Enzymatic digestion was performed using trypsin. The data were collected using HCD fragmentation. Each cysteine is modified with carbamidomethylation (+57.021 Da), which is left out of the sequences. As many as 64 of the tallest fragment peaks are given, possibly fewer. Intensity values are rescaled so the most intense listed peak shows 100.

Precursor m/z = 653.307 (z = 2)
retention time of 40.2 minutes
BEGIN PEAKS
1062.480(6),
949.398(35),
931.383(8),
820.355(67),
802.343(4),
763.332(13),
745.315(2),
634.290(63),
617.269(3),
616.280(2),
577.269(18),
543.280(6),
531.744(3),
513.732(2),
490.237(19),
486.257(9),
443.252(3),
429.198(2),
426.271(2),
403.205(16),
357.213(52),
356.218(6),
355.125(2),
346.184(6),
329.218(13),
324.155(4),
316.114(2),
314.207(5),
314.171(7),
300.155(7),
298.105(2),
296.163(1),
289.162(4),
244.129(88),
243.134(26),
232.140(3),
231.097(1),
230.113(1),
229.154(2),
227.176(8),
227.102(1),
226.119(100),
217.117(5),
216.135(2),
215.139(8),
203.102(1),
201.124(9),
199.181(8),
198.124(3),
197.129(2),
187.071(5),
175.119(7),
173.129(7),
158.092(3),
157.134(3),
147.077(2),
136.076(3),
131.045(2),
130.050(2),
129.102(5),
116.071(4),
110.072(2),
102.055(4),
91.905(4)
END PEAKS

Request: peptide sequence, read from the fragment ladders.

Neutral mass 1304.599 Da (precursor m/z 653.307, 2+).

The y series goes from the C-terminus, and its starting value is water plus a proton (19.018):
y1 175.119: +156.101 = R
y2 232.140: +57.021 = G
y3 289.162: +57.022 = G
y4 346.184: +57.022 = G
y5 403.205: +57.021 = G
y6 490.237: +87.032 = S
y7 577.269: +87.032 = S
y8 634.290: +57.021 = G
y9 763.332: +129.042 = E
y10 820.355: +57.023 = G
y11 949.398: +129.043 = E
y12 1062.480: +113.082 = L/I
From the final y ion to the full peptide (MH+): 243.13 = a gap that may be D + K, or R + S (this step gives no order)

The b ladder begins at 1.007 (a proton) and is read from the N-terminus:
b1 131.045: +130.038 = S with the terminal +43.01
b2 244.129: +113.084 = L/I
b3 357.213: +113.084 = L/I
b4 486.257: +129.044 = E
b5 543.280: +57.023 = G

So the match is (carb)-SLLEGEGSSGGGGR, and its mass works out to 1304.596 Da. Telling L from I takes more than these masses.

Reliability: 99%
Ions assigned: Imm-E = 102.055 | b1 = 131.045 | y1-NH3 = 158.092 | y1 = 175.119 | internal-EG = 187.071 | internal-LL-CO = 199.181 | internal-LE-CO = 215.139 | a2 = 216.135 | b2-H2O = 226.119 | internal-LL = 227.176 | y2 = 232.140 | internal-LE = 243.134 | b2 = 244.129 | y3 = 289.162 | internal-EGE-H2O = 298.105 | internal-LEG = 300.155 | internal-EGE = 316.114 | a3 = 329.218 | y4 = 346.184 | internal-LLE = 356.218 | b3 = 357.213 | y5 = 403.205 | internal-LEGE = 429.198 | b4 = 486.257 | y6 = 490.237 | y12++ = 531.744 | b5 = 543.280 | y7 = 577.269 | y8-H2O = 616.280 | y8-NH3 = 617.269 | y8 = 634.290 | y9 = 763.332 | y10-H2O = 802.343 | y10 = 820.355 | y11-H2O = 931.383 | y11 = 949.398 | y12 = 1062.480